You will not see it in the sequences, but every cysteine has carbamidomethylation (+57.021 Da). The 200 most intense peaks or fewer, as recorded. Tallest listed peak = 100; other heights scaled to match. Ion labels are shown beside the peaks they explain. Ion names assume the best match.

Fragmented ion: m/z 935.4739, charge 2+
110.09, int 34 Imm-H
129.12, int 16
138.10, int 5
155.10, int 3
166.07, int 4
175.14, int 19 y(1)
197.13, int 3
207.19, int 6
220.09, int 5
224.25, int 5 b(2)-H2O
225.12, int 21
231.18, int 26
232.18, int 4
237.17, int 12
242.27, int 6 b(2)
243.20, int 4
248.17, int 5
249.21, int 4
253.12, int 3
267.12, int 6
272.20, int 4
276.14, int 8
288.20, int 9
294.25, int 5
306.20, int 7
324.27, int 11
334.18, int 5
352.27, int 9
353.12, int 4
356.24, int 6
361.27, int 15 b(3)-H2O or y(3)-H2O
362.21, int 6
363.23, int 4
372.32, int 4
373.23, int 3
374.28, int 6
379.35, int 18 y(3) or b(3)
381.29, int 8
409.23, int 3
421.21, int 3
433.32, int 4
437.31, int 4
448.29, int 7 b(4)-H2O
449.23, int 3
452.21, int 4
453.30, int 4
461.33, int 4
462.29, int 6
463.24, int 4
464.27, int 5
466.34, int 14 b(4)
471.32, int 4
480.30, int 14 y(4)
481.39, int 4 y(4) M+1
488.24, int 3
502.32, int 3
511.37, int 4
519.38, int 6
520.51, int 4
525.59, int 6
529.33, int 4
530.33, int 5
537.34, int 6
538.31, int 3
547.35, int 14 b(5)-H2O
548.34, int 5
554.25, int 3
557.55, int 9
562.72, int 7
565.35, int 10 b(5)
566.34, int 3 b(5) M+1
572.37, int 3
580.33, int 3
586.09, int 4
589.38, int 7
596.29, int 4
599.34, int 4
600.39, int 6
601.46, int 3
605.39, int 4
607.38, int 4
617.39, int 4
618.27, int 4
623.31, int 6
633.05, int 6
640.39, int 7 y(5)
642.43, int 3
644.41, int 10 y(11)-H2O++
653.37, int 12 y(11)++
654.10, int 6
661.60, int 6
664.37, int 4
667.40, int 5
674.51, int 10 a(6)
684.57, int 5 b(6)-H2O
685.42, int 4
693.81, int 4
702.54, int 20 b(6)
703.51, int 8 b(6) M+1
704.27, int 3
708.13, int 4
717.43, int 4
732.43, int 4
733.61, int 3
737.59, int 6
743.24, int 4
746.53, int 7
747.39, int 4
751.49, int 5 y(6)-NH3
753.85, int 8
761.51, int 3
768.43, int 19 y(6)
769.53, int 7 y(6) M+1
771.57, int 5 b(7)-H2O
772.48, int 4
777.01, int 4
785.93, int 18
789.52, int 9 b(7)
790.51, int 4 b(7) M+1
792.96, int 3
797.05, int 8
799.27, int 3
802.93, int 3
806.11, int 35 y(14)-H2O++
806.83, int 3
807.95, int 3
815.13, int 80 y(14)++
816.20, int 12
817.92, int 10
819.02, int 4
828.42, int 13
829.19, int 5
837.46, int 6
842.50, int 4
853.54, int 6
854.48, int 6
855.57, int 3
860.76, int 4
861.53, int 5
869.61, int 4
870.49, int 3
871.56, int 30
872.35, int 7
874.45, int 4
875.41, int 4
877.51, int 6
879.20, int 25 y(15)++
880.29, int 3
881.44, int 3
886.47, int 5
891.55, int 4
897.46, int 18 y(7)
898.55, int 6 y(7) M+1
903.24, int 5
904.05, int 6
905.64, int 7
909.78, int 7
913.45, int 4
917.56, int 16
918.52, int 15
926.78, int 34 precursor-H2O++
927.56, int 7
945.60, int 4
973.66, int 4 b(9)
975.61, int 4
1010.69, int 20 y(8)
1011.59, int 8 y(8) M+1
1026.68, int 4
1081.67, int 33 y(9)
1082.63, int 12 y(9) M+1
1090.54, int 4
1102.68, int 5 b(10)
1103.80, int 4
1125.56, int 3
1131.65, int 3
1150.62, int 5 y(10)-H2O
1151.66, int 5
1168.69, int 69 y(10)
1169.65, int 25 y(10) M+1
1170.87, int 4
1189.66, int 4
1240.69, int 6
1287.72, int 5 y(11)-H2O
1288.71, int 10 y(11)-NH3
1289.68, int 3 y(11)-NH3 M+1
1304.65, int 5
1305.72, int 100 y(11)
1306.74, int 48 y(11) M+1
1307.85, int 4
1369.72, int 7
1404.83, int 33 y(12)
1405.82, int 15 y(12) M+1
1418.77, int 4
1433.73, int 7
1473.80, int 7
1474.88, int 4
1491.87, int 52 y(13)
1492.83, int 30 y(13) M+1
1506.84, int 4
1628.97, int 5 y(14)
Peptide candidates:
  LKHSVHSALEQCTGFR (99%)
Intensity explained: 53%; Cleavages seen: 13 of 15; Source protein: G protein gamma domain-containing protein (TGME49_252880, S8FDT0); Location: 542-557; Taxon: Toxoplasma gondii

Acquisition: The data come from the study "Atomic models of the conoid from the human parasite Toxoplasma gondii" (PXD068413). Species sampled: Toxoplasma gondii. Protein cleavage by trypsin. Instrument for these spectra: Orbitrap Eclipse. Fragment m/z values are accurate only to about 0.5.